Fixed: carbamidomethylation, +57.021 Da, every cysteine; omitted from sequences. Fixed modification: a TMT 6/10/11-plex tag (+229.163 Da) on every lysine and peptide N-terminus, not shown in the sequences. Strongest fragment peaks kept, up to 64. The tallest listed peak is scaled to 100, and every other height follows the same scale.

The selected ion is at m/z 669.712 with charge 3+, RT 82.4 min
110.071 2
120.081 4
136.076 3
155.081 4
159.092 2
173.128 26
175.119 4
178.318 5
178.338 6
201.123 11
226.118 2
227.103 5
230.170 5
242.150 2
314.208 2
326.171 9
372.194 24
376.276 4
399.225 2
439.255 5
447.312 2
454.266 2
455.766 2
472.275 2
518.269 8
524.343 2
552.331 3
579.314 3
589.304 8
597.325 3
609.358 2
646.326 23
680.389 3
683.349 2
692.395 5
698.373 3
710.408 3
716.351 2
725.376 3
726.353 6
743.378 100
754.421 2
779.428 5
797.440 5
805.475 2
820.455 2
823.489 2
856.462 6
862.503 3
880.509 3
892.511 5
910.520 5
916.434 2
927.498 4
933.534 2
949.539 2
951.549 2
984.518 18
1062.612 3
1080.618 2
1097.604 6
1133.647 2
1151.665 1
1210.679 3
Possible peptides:
* GLVQNIDQLYSGGGK, probability 60%
* another sequence or form, probability 40%
Precursor neutral mass: 2006.114 Da
Assigned peaks:
| m/z | ion |
|---|---|
| 136.076 | imm(Y) |
| 230.170 | tag ion |
| 376.276 | y1 |
| 399.225 | y6^2+ |
| 455.766 | y7^2+ |
| 779.428 | y6-H2O |
| 797.440 | y6 |
| 892.511 | y7-H2O |
| 910.520 | y7 |
| 951.549 | b7-H2O |
| 1097.604 | b8 |
| 1210.679 | b9 |

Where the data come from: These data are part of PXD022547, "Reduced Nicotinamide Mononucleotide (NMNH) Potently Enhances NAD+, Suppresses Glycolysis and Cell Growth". Organism(s): Homo sapiens. The sample: material: cultured cells. Proteolysis: trypsin. Note that the data were acquired on Orbitrap Fusion Lumos with HCD fragmentation.